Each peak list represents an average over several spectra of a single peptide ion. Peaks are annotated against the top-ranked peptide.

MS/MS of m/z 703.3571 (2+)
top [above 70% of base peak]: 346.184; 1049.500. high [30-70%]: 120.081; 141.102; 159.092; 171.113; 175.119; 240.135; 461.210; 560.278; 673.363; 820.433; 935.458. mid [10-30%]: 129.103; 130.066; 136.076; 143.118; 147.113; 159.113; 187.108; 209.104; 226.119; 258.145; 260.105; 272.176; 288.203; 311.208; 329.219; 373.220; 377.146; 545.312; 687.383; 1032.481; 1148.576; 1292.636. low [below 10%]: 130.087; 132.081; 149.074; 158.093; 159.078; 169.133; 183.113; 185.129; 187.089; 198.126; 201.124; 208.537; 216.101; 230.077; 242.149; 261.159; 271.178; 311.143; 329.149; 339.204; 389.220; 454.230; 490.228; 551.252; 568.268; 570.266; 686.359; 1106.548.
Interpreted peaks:
ion	m/z
y1+ +R	175.119
y3+ +GN	346.184
y4+ +D	461.210
y5+ +V	560.278
y6+ +I	673.363
y7+ +F	820.433
y8+ +D	935.458
y9+ +N	1049.500
y10+ +V	1148.576
b2+ +LG	171.113
b3+ +S	258.145
y1-NH3+	158.093
y9-NH3+	1032.481
b3-H2O+	240.135
b4-H2O+	339.204
b5-NH3+	454.230
b6-H2O+	568.268
a2+	143.118
internal-SV-CO	159.113
internal-SV	187.108
internal-ND	230.077
internal-FI	261.159
internal-VND	329.149
internal-NDF	377.146
internal-NDFI	490.228
immonium F	120.081
Ranked matches: {"LGSVNDFIVDGNR": 0.99}
Chemical formula: C60H96N18O21 | Share of listed intensity explained: 64% | Bond coverage: 10 of 12 | Protein: Outer membrane protein assembly factor BamB (bamB, P77774) | Residues: 283-295 | Order not shown by the fragments: L1-G2, G11-N12

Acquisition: This one is from Escherichia coli. Fragmentation technique: HCD.